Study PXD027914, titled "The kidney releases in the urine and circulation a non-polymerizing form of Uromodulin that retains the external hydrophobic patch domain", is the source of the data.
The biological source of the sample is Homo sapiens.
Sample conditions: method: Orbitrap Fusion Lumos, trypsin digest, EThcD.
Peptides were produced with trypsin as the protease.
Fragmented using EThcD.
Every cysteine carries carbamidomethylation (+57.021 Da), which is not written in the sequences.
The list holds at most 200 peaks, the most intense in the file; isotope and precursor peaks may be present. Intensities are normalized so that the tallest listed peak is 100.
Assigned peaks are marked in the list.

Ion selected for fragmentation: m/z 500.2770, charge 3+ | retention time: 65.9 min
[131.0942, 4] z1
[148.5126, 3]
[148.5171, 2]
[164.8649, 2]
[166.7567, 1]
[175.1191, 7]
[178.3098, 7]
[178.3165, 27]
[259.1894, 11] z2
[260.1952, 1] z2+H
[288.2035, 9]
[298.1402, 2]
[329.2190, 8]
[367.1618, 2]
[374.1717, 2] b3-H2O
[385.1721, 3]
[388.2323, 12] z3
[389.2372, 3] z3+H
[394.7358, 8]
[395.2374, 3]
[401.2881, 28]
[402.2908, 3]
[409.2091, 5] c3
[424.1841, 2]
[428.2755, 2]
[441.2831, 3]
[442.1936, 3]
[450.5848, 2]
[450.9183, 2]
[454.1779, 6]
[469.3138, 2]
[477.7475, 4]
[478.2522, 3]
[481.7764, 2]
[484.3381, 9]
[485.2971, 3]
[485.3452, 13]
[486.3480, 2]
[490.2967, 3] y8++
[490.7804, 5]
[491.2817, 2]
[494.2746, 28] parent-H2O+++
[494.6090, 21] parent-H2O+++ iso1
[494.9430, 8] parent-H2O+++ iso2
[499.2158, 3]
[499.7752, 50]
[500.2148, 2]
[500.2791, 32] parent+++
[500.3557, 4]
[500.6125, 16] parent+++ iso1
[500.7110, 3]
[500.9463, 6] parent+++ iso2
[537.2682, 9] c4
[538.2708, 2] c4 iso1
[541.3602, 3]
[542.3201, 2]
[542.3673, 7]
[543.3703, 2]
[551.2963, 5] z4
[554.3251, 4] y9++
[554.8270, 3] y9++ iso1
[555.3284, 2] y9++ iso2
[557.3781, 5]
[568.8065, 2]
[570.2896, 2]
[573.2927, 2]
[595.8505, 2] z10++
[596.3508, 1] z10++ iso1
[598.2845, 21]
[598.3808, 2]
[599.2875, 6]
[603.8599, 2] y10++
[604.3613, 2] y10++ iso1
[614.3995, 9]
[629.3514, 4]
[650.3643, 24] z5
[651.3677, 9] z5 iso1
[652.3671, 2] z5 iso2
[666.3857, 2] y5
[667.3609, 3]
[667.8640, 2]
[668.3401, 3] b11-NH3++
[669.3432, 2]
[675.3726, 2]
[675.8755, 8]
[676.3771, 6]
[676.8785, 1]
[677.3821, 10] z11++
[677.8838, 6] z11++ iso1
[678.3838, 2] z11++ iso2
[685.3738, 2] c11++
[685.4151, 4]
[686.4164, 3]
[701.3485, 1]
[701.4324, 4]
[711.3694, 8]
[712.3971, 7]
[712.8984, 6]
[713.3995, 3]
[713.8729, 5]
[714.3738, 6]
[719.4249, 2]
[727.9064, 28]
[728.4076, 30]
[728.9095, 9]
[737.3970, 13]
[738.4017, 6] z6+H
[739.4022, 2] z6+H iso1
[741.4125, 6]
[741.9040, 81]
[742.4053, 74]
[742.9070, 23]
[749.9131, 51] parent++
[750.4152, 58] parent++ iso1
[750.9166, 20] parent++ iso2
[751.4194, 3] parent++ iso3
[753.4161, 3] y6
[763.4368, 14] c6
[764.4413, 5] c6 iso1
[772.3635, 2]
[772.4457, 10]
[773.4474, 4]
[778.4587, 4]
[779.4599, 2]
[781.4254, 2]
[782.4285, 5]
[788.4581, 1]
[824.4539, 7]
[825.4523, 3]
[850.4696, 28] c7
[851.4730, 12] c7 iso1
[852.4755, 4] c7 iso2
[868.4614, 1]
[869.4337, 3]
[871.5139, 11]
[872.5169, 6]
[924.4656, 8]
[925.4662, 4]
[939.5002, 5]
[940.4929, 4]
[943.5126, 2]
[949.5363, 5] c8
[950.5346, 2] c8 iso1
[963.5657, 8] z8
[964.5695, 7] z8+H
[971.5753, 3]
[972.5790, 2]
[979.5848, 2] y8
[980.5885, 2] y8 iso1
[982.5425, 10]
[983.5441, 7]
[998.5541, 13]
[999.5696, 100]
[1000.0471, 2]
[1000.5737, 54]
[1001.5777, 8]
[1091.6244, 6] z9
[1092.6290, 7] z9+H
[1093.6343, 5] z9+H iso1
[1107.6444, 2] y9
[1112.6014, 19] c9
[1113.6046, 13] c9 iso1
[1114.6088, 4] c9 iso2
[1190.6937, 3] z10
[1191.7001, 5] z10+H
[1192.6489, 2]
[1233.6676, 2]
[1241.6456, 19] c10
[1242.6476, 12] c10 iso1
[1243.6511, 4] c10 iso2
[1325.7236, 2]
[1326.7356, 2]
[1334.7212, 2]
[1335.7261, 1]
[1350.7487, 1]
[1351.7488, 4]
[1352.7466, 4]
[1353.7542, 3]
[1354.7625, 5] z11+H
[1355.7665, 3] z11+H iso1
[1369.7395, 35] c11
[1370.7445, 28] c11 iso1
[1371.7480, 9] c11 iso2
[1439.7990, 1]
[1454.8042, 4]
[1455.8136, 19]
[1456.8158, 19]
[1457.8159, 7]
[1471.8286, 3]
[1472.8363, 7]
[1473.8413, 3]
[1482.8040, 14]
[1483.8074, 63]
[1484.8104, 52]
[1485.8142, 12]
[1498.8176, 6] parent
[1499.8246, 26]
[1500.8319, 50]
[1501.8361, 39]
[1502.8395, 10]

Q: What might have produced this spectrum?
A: EYVQLISVYEKK
P(correct): 0.99

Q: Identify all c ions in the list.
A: c3, c4, c6, c7, c8, c9, c10 and c11.

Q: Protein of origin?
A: Olfactomedin-4 (OLFM4, Q6UX06), residues 122 to 133.

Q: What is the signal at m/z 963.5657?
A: Identity of m/z 963.5657: z8 - the last 8 residues (LISVYEKK), charge 1+.

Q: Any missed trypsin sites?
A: 1, on the C-terminal side of K11.